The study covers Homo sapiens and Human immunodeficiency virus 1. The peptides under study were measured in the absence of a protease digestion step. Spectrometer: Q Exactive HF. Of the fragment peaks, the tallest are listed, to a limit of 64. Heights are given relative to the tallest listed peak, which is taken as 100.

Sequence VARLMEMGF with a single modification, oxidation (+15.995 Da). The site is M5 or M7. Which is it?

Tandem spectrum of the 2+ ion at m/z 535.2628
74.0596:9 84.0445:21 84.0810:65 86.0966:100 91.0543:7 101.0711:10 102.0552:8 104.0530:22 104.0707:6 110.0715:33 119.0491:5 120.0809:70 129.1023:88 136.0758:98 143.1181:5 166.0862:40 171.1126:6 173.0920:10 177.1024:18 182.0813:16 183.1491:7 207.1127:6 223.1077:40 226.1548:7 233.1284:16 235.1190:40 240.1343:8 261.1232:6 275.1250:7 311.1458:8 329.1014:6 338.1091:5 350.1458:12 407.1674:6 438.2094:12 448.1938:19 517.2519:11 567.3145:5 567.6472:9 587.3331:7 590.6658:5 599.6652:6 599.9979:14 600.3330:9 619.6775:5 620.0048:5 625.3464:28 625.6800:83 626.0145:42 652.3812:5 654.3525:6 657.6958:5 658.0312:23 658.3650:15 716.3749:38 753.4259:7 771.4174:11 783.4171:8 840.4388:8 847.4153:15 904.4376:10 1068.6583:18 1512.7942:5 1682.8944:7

M5 is the modified position, so the peptide reads VARLM[Oxidation]EMGF. It is M5, and not M7, that fits b5 at 587.3331 and b6 at 716.3749.

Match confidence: 0.99
Marked peaks: 166.0862 y1 | 223.1077 y2 | 171.1126 b2 | 587.3331 b5 | 716.3749 b6 | 847.4153 b7 | 904.4376 b8 | 652.3812 b6-64 | 783.4171 b7-64 | 840.4388 b8-64 | 143.1181 a2 | 84.0445 E-18 immonium | 86.0966 L/I immonium | 102.0552 E immonium | 104.0530 M immonium | 120.0809 F immonium